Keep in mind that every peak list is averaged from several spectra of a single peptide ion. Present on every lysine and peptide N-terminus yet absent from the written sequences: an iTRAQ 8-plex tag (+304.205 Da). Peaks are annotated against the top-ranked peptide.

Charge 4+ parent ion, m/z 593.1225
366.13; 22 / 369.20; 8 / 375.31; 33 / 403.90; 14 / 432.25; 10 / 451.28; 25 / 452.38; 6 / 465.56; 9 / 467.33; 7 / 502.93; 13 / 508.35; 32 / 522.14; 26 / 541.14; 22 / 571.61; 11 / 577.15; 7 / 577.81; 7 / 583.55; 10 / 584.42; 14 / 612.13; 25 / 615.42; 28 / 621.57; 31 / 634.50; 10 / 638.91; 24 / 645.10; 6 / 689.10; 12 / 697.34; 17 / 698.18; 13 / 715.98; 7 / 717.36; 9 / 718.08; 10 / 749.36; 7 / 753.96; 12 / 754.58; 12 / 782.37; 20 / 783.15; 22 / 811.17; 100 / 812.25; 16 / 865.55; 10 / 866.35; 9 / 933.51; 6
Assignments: y(1)+ +K at 451.28; y(2)+ +G at 508.35; y(5)+ +PGS at 749.36; y(5)++ at 375.31; y(6)++ +G at 403.90; y(7)++ +G at 432.25; y(10)++ +FVL at 612.13; y(12)++ +VI at 718.08; b(1)++ +K at 369.20; b(7)++ at 697.34; b(8)++ +L at 753.96; b(9)++ +G at 782.37; b(10)++ +G at 811.17; y(1)+ iso1 at 452.38
Sequences that fit:
#1 KPTVIFVLGGPGSGK	0.99
Modifications: only the fixed ones; Formula: C89[13C]21H185N26[15N]3O27; Intensity explained: 47%; Backbone bonds with an ion: 9 of 14; Taxon: Arabidopsis thaliana; Order taken from the database: P2-T3, V4-I5, F6-V7, P11-S13

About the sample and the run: Material from Arabidopsis thaliana was analysed. Note that fragmentation was by CID. The fragment scans are low resolution (about ±0.5 m/z).